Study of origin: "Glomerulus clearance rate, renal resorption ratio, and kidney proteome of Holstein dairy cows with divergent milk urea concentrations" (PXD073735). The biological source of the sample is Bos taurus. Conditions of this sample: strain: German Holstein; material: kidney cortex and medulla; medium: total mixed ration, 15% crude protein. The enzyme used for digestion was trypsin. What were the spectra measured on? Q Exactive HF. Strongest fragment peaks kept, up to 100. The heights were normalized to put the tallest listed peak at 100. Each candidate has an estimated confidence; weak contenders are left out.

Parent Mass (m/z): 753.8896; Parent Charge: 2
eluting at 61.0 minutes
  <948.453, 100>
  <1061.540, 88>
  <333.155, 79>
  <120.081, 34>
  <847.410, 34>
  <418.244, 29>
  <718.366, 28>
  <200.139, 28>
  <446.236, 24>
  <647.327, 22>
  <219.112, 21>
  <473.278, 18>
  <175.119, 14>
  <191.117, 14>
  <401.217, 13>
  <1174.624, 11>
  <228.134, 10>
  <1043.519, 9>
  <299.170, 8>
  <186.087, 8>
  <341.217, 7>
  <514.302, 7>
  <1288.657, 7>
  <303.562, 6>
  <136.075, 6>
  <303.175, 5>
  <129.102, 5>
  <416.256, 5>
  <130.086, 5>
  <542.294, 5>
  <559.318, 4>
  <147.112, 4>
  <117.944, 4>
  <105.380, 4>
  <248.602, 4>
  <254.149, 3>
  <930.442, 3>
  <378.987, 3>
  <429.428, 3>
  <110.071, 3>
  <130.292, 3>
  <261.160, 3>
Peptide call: FANILTEAC(+71.04)GLQR
Estimated probability: 99%
Lower-ranked matches: n/a
Modifications: propionamide on C9 | Matched intensity: 89% | Backbone bonds with an ion: 11 of 12 | Observed mass: 1505.765 Da | Stretches of unproven order: F1-A2
Fragment matches: {"imm(F)": 120.081, "y1+": 175.119, "int. AN": 186.087, "a2+": 191.117, "int. NI-CO": 200.139, "b2+": 219.112, "int. NI": 228.134, "int. ANI": 299.170, "y2+": 303.175, "b3+": 333.155, "int. NIL": 341.217, "y3+": 416.256, "a4+": 418.244, "b4+": 446.236, "y4+": 473.278, "b5-NH3+": 542.294, "b5+": 559.318, "y5+": 647.327, "y6+": 718.366, "y7+": 847.410, "y8-H2O+": 930.442, "y8+": 948.453, "y9-H2O+": 1043.519, "y9+": 1061.540, "y10+": 1174.624, "y11+": 1288.657}